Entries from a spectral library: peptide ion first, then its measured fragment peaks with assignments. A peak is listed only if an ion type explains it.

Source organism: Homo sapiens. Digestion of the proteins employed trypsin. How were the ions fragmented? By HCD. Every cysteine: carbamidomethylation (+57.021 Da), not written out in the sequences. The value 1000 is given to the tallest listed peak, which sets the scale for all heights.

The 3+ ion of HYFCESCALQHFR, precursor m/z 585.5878
110.071 : 1000 (Imm-H)
120.081 : 593 (Imm-F)
133.043 : 276 (Imm-C(cam))
136.075 : 658 (Imm-Y)
175.119 : 458 (y1)
273.134 : 241 (a2)
301.129 : 241 (b2)
322.187 : 143 (y2)
430.187 : 82 (b3-H2O)
459.246 : 275 (y3)
570.277 : 80 (y4-NH3)
587.304 : 334 (y4)
608.228 : 116 (b4)
700.388 : 268 (y5)
737.271 : 144 (b5)
771.425 : 242 (y6)
806.288 : 74 (b6-H2O)
931.454 : 123 (y7)
1018.487 : 148 (y8)
1055.370 : 79 (b8)
1147.530 : 71 (y9)
Probability: 0.99

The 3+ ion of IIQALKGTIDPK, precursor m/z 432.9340
129.102 : 588 (y1-H2O)
147.113 : 230 (y1)
199.180 : 368 (a2)
226.155 : 163 (y2-H2O)
227.175 : 67 (b2)
244.165 : 1000 (y2)
313.186 : 132 (int(IQA))
355.233 : 27 (b3)
526.807 : 25 (y10-H2O++)
630.345 : 60 (y6)
758.439 : 39 (y7)
942.561 : 33 (y9)
Probability: 0.99

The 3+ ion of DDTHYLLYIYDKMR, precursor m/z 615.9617
110.071 : 409 (Imm-H)
136.075 : 1000 (Imm-Y)
175.118 : 368 (y1)
434.252 : 122 (y3)
549.278 : 171 (y4)
632.227 : 107 (b5)
712.340 : 355 (y5)
745.309 : 191 (b6)
825.424 : 155 (y6)
858.392 : 169 (b7)
988.487 : 87 (y7)
1021.449 : 92 (b8)
Probability: 0.99

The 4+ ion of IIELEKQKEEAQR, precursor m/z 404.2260
175.119 : 1000 (y1)
374.214 : 258 (y3)
500.941 : 249 (y12+++)
503.257 : 382 (y4)
508.777 : 521 (y8++)
573.298 : 433 (y9++)
629.841 : 834 (y10++)
632.299 : 436 (y5)
685.357 : 518 (y11-H2O++)
694.362 : 758 (y11++)
760.392 : 409 (y6)
888.452 : 241 (y7)
Probability: 0.99